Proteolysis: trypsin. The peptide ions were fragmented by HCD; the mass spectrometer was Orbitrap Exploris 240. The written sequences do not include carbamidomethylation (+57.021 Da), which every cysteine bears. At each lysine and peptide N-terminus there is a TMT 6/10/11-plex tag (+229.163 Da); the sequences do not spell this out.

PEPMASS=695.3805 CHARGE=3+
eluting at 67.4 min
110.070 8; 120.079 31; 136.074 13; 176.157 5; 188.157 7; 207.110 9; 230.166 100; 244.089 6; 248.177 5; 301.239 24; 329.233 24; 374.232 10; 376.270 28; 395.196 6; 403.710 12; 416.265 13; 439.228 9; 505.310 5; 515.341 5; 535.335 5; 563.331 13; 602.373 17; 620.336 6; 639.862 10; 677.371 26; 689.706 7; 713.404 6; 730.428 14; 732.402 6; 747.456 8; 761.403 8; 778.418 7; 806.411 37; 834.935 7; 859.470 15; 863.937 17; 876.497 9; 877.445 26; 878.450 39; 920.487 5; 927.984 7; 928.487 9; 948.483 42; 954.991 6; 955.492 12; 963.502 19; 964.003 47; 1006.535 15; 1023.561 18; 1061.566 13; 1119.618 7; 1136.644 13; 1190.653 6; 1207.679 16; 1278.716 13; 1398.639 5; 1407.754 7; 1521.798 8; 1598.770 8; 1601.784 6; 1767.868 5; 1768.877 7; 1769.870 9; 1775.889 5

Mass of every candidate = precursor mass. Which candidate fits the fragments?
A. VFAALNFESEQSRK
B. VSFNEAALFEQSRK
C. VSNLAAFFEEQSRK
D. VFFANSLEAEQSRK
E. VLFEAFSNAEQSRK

B.

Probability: 0.99
Fragment ions: {"imm(F)": 120.079, "tag ion": 230.166, "internal-NE": 244.089, "a1+": 301.239, "b1+": 329.233, "y4++": 374.232, "y1+": 376.270, "b2+": 416.265, "y2-NH3+": 515.341, "a3+": 535.335, "b3+": 563.331, "y3-NH3+": 602.373, "y9++": 639.862, "b4+": 677.371, "precursor-NH3+++": 689.706, "y4-NH3+": 730.428, "y4+": 747.456, "y11++": 761.403, "a5+": 778.418, "b5+": 806.411, "y12++": 834.935, "y5-NH3+": 859.470, "y5+": 876.497, "b6+": 877.445, "y13++": 878.450, "a7+": 920.487, "b7+": 948.483, "y6-NH3+": 1006.535, "y6+": 1023.561, "b8+": 1061.566, "y7-NH3+": 1119.618, "y7+": 1136.644, "y8-NH3+": 1190.653, "y8+": 1207.679, "y9+": 1278.716, "y10+": 1407.754, "y11+": 1521.798}